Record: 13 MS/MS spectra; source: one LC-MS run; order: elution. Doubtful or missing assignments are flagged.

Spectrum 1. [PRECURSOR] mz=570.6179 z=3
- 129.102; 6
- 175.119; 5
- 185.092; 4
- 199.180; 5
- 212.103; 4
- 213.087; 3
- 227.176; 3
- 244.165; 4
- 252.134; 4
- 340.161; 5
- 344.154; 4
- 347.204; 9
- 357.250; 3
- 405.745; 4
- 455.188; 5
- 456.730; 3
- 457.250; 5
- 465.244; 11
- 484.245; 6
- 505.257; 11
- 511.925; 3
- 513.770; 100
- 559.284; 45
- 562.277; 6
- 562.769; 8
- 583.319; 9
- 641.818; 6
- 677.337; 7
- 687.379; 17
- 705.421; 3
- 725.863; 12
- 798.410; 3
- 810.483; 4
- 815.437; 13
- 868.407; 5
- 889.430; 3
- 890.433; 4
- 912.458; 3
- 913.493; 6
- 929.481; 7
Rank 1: ASTPAWNRQDPQNPK
Probability correct: 90%
Mods: none
Species: Akkermansia muciniphila
Peak annotations: y12++ at 725.863, y5+ at 583.319, y11++ at 677.337, y10++ at 641.818, y1-H2O+ at 129.102, y12+++ at 484.245, y2+ at 244.165

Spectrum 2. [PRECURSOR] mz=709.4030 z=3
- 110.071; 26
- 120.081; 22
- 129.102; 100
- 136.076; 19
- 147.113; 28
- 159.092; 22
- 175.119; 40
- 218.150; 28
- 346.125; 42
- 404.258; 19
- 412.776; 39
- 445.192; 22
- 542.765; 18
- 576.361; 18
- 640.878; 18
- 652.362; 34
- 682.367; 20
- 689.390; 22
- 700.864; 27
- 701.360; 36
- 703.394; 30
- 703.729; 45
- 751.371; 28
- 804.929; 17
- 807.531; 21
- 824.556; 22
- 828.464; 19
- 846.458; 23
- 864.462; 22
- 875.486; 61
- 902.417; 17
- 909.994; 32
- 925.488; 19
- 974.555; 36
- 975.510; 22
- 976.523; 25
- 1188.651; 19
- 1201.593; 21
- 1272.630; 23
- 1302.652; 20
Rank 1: VSQRFVEEQAGAPILLGRR
Probability correct: 90%
Mods: none
Species: Akkermansia muciniphila
Peak annotations: precursor-NH3+++ at 703.729, y1+ at 175.119, y7++ at 412.776, precursor-H2O+++ at 703.394, b18++ at 976.523, b7+ at 846.458, y7+ at 824.556, immonium F at 120.081, y7-NH3+ at 807.531, b12+ at 1302.652, y7-NH3++ at 404.258, y15++ at 828.464, y11++ at 576.361, y12++ at 640.878, b15-NH3++ at 804.929
Looks chimeric with: TEDVVSVGDVVTAK (2+, m/z 709.87): y1+ at 147.113, y2+ at 218.150, b3+ at 346.125, b4+ at 445.192, y7+ at 689.390, y9+ at 875.486, b9+ at 902.417, y10+ at 974.555, y12+ at 1188.651, b12+ at 1201.593, b13+ at 1272.630

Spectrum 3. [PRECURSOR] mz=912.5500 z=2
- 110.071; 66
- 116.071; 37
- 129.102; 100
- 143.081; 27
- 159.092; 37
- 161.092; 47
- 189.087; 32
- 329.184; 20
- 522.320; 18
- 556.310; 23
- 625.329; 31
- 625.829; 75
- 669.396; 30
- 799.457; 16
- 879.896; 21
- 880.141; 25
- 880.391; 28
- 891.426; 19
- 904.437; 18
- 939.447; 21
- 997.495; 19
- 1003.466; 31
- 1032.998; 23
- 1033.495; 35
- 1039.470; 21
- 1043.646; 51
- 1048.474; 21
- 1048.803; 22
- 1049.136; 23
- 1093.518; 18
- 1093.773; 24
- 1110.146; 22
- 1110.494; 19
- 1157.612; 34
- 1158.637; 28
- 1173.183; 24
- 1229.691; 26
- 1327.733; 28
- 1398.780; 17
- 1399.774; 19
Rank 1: LLKAAGIETAGANAVVIGR
Probability correct: 60%
Peak annotations: y12+ at 1157.612, y14+ at 1327.733, y15+ M+1 at 1399.774, y15+ at 1398.780, y17++ at 799.457

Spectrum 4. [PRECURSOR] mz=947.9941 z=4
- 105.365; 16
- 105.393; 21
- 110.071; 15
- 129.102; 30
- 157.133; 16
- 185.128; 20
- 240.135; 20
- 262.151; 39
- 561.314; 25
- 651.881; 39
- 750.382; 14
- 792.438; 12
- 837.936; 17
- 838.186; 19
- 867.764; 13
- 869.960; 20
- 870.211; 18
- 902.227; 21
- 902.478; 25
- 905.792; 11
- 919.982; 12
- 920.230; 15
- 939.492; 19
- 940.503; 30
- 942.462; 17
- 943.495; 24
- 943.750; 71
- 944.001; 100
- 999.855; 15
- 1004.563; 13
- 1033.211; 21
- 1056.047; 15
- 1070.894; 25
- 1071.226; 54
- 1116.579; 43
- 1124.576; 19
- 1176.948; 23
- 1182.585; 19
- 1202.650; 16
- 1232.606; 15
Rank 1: LAEKHNVLVALHTDHCQPEHVDTFLRPLIAESR
Probability correct: 90%
Mods: none
Species: Akkermansia muciniphila
Peak annotations: precursor-NH3++++ M+1 at 944.001, precursor-NH3++++ at 943.750, y28+++ M+1 at 1071.226, y29+++ at 1116.579, y11++ at 651.881, y2+ at 262.151, y16++ at 940.503, y28+++ at 1070.894, b5-H2O+ at 561.314, precursor-H2O++++ at 943.495, b2+ at 185.128, y19++ at 1124.576, a2+ at 157.133, y18++ at 1056.047, y21++ at 1232.606, y26+++ at 999.855, immonium H at 110.071, y22+++ at 867.764, b7+ at 792.438

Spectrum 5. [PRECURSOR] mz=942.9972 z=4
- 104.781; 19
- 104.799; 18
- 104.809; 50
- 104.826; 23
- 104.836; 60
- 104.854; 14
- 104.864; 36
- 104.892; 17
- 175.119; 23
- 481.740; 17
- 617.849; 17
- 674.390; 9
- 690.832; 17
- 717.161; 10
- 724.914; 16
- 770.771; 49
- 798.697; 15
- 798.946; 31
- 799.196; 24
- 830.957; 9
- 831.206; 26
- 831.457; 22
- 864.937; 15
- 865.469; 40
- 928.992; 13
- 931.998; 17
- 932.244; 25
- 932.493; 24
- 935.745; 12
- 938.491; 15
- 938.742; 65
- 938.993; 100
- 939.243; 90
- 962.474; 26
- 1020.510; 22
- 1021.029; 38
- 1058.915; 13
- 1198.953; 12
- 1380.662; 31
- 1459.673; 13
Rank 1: STMEEPTEGLRVELRPVDSGLAALHQEVQKHRR
Probability correct: 60%
Peak annotations: precursor-NH3++++ M+1 at 938.993, precursor-NH3++++ M+2 at 939.243, precursor-NH3++++ at 938.742, y20+++ at 770.771, y15++ at 865.469, y1+ at 175.119, b18++ at 1020.510, b15++ at 864.937, precursor-H2O++++ at 938.491, b13+ at 1459.673, b32+++ at 1198.953

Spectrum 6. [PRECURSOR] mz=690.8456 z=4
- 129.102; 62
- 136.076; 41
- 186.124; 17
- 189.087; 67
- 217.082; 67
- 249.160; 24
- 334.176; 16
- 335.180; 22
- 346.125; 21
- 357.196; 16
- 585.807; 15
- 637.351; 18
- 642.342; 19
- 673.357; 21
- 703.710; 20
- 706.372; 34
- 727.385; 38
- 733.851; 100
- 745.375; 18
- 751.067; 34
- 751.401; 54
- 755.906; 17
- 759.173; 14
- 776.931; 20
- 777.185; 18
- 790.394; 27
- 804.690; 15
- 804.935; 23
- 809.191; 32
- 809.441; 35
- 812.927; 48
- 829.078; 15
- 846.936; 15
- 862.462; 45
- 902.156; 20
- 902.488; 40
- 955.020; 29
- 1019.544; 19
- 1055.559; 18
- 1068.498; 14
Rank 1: YLGKDAYEQLLPYMQREKEEEK
Probability correct: 60%
Peak annotations: y11++ at 733.851, y1-H2O+ at 129.102, immonium Y at 136.076, y12++ at 790.394, a2+ at 249.160, b3+ at 334.176, b20+++ at 829.078, y13++ at 846.936, b9+ at 1068.498

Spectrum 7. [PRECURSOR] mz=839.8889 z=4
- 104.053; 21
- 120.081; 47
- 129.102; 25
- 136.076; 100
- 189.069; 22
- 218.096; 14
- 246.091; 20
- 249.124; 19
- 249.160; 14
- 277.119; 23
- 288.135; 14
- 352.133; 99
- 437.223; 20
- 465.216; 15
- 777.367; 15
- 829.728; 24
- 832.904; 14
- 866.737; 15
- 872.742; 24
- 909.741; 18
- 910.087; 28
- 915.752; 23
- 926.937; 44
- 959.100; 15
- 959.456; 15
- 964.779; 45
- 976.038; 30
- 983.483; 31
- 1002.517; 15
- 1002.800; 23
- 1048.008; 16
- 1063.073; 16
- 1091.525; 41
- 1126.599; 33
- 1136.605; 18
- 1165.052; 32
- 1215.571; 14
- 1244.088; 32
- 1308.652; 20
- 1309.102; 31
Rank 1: MGYLFEEGTFSEIGMHVRHNCHNFGMGKK
Probability correct: 90%
Mods: none
Species: Akkermansia muciniphila
Peak annotations: immonium Y at 136.076, b3+ at 352.133, immonium F at 120.081, y25+++ at 964.779, y16++ at 926.937, y19++ at 1091.525, y22++ at 1244.088, y20++ at 1165.052, y17++ at 983.483, y1-H2O+ at 129.102, y22+++ at 829.728, y23+++ at 872.742, y24+++ at 915.752, internal FE at 277.119, b2+ at 189.069, immonium M at 104.053, internal GMG at 246.091, a4+ at 437.223, internal TF at 249.124, y18++ at 1048.008, b4+ at 465.216, y14++ at 832.904, y21++ at 1215.571

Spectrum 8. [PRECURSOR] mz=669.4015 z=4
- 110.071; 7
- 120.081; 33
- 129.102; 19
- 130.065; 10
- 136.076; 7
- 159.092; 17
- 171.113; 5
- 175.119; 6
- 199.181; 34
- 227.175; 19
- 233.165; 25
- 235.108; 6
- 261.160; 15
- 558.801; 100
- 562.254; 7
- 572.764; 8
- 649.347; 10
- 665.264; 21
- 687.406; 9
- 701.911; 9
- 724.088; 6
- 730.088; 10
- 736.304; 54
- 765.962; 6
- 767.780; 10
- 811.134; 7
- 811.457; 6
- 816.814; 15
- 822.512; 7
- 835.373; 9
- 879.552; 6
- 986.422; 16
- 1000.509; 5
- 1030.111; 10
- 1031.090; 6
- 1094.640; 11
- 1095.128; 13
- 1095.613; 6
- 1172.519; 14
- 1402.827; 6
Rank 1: ILFLESNTLLKPAIHTYKKLGFK
Probability correct: 90%
Mods: none
Species: Akkermansia muciniphila
Peak annotations: a2+ at 199.181, immonium F at 120.081, b2+ at 227.175, y1-H2O+ at 129.102, y21+++ at 816.814, y19++ at 1094.640, y19+++ at 730.088, y18++ at 1030.111, y20+++ at 767.780, y12++ at 701.911, immonium H at 110.071, immonium Y at 136.076, y14++ at 822.512, y12+ at 1402.827, y13++ at 765.962
Looks chimeric with: FLLNHDMDWVACNSGER (3+, m/z 669.64): y1+ at 175.119, b2+ at 261.160, y6+ at 665.264, y7+ at 736.304, y8+ at 835.373, b9+ at 1172.519

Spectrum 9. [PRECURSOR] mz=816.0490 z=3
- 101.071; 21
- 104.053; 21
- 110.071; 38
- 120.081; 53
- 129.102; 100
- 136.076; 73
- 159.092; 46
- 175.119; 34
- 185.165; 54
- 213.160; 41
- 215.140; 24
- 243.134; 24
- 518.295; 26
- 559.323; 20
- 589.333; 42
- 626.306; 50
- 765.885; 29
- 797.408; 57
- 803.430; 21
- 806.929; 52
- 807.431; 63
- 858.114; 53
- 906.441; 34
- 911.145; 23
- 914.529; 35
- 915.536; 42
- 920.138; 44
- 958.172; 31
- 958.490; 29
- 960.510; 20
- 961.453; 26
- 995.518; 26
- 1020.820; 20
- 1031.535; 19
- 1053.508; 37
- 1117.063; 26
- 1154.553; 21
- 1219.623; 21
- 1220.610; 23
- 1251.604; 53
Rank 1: SSAMVQELDYAPTFCDVAGVNTK
Probability correct: 90%
Mods: none
Species: Akkermansia muciniphila
Peak annotations: y1-H2O+ at 129.102, immonium Y at 136.076, immonium F at 120.081, y12+ at 1251.604, y12++ at 626.306, y6+ at 589.333, y10+ at 1053.508, y9+ at 906.441, y5+ at 518.295, immonium Q at 101.071, y11+ at 1154.553, y8+ at 803.430, immonium M at 104.053

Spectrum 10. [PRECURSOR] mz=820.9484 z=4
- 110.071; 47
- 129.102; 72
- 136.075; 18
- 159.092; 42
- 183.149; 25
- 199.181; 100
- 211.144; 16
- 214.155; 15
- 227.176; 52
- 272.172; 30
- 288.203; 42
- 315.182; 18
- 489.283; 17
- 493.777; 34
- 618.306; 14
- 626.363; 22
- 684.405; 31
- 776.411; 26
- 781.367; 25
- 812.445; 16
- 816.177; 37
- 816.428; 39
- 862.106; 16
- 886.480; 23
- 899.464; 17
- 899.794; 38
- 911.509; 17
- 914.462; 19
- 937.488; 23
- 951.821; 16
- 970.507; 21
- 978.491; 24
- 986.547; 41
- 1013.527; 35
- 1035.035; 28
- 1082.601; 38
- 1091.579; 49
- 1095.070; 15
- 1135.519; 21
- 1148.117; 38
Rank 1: LLEQAALSCPVKHSLHPDIEIPITWKWVG
Probability correct: 90%
Mods: none
Species: Akkermansia muciniphila
Peak annotations: a2+ at 199.181, b2+ at 227.176, b20++ at 1091.579, immonium H at 110.071, immonium W at 159.092, y8+ at 986.547, b21++ at 1148.117, y9-NH3+ at 1082.601, y8++ at 493.777, y6+ at 776.411, internal IP-CO at 183.149, y16-NH3++ at 937.488, internal PITWK at 626.363, b18++ at 970.507, internal WK at 315.182, y4+ at 489.283, internal IP at 211.144, internal PITWKW at 812.445
Looks chimeric with: GIYHFYPEGALNMSFHISNHDQPLIHPVCVPLADLR (5+, m/z 821.02): y2+ at 288.203, b5+ at 618.306, y6+ at 684.405, b6+ at 781.367, y8+ at 886.480, b10+ at 1135.519

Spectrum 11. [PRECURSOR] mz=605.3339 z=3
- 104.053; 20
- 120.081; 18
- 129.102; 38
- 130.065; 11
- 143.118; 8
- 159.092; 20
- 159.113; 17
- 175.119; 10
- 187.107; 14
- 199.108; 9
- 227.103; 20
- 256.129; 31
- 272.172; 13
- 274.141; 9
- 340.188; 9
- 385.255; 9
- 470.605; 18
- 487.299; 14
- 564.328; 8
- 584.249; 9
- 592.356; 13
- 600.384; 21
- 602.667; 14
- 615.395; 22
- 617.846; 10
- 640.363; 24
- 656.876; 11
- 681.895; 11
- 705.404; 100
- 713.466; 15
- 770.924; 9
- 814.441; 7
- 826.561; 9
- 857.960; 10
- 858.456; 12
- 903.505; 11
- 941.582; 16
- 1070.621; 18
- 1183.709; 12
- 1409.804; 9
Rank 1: VSSMPELEDLLSKLPR
Probability correct: 90%
Mods: none
Species: Akkermansia muciniphila
Peak annotations: y12++ at 705.404, b3-H2O+ at 256.129, y5+ at 600.384, internal PE at 227.103, immonium M at 104.053, y9+ at 1070.621, a2+ at 159.113, y8+ at 941.582, y6+ at 713.466, b2+ at 187.107, y10++ at 592.356, y2+ at 272.172, y15++ M+1 at 858.456, y10+ at 1183.709, y11++ at 656.876, y1+ at 175.119, y15++ at 857.960, y3+ at 385.255, b3+ at 274.141, y7+ at 826.561, y12+ at 1409.804, internal PEL at 340.188, internal PE-CO at 199.108, y13++ at 770.924, y14++ at 814.441

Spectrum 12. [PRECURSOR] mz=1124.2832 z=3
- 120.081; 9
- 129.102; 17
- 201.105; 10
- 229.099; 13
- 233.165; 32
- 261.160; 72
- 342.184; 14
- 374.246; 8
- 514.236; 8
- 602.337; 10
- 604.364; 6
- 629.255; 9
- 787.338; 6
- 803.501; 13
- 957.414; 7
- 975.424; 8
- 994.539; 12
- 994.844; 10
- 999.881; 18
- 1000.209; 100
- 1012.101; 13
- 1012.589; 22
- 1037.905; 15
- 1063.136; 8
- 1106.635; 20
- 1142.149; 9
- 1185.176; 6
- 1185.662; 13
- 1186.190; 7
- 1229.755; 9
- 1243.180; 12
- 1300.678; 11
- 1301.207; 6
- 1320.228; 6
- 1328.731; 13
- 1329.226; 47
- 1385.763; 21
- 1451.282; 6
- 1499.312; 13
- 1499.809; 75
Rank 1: IFIPMLGDDSASTPEVQLNLAELIAKEIKSK
Probability correct: 90%
Mods: none
Species: Akkermansia muciniphila
Peak annotations: b2+ at 261.160, a2+ at 233.165, y1-H2O+ at 129.102, internal IPM at 342.184, y18++ at 1012.101, y25++ at 1328.731, y28++ at 1499.312, y7+ at 803.501, b5+ at 602.337, y11+ at 1229.755, immonium F at 120.081, internal PMLGD at 514.236, b3+ at 374.246, y22++ at 1185.176, y5+ at 604.364

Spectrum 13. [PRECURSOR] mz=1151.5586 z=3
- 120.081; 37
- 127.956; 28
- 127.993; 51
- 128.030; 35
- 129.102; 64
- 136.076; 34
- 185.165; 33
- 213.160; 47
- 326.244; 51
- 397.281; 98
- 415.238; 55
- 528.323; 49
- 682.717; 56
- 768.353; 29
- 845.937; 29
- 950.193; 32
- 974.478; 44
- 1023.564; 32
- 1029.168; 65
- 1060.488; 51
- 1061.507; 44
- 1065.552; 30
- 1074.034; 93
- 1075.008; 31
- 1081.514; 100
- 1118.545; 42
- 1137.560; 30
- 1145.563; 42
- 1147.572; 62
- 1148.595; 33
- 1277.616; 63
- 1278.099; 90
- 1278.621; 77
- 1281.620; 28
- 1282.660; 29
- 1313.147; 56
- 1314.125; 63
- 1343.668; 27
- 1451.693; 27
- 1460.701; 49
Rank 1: VAGYAAPMTSLEDGVRRYVQEYLDREDSYV
Probability correct: 60%
Peak annotations: y17++ at 1074.034, b21++ at 1147.572, y24++ at 1460.701, precursor-H2O+++ at 1145.563, immonium Y at 136.076, y6+ at 768.353, y24-H2O++ at 1451.693

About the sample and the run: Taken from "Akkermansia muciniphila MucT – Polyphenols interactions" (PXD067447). Sample origin: Akkermansia muciniphila ATCC BAA-835. Recorded for this sample: strain: MucT (ATCC BAA-835); material: cells; medium: basal medium; treatment: vehicle control; time: 21 h. Protease used: trypsin. Tandem mass spectra were obtained on Orbitrap Exploris 480 by means of HCD fragmentation.